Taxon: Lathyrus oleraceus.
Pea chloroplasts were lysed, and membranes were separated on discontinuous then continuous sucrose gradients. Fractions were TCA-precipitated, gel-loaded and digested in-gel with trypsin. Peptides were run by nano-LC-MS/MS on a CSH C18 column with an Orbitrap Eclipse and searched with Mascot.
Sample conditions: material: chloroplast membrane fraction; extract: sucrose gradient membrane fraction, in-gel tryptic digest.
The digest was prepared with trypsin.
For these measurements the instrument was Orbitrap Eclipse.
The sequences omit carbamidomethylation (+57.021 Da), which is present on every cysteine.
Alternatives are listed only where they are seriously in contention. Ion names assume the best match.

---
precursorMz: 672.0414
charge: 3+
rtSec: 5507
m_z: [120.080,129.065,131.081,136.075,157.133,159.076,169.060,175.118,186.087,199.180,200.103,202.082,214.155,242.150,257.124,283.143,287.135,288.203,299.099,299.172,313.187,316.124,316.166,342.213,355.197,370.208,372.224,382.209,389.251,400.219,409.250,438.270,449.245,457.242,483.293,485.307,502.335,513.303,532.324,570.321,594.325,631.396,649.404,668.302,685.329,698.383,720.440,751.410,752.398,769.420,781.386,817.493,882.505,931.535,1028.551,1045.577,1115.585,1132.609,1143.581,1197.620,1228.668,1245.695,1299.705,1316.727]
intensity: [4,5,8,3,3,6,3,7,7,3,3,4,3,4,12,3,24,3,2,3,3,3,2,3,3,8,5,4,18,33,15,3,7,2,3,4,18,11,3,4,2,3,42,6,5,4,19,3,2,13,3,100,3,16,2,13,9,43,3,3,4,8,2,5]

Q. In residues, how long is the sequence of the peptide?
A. Its length is 19 residues.

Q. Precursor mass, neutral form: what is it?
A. 2013.102 Da [(m/z − 1.00728) × 3].

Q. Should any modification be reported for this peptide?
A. No, nothing to report.

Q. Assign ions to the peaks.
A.
y1+ 175.118
y2+ 288.203
y3+ 389.251
y4+ 502.335
y5+ 649.404
y6+ 720.440
y7+ 817.493
y7++ 409.250
y8+ 931.535
y9+ 1045.577
y10+ 1132.609
y11+ 1245.695
y12+ 1316.727
y14++ 751.410
b2+ 159.076
b3+ 287.135
b4+ 400.219
b5+ 513.303
b6+ 570.321
b7+ 698.383
b8+ 769.420
b9+ 882.505
b12+ 1197.620
y3-NH3+ 372.224
y4-NH3+ 485.307
y5-H2O+ 631.396
y9-NH3+ 1028.551
y10-NH3+ 1115.585
y11-NH3+ 1228.668
y12-NH3+ 1299.705
b4-H2O+ 382.209
b8-NH3+ 752.398
a2+ 131.081
GQ internal 186.087
AQ internal 200.103
SN internal 202.082
QL-CO internal 214.155
QL internal 242.150
GQA internal 257.124
IGQ internal 299.172
AQL internal 313.187
SNN internal 316.124
PAF internal 316.166
IGQA internal 370.208
immonium F 120.080

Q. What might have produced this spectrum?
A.
1. SAQLIGQAISNNPAFITLR	confident

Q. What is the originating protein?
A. Prohibitin (KIW84_032909, A0A9D5AZA5, Pisum sativum), residues 168 to 186 (other genes whose proteins hold it: 3).

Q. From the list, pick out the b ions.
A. b2, b3, b4, b5, b6, b7, b8, b9 and b12.

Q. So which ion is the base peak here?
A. The ion at m/z 817.493 is y7+, corresponding to the last 7 residues (PAFITLR), charge 1+.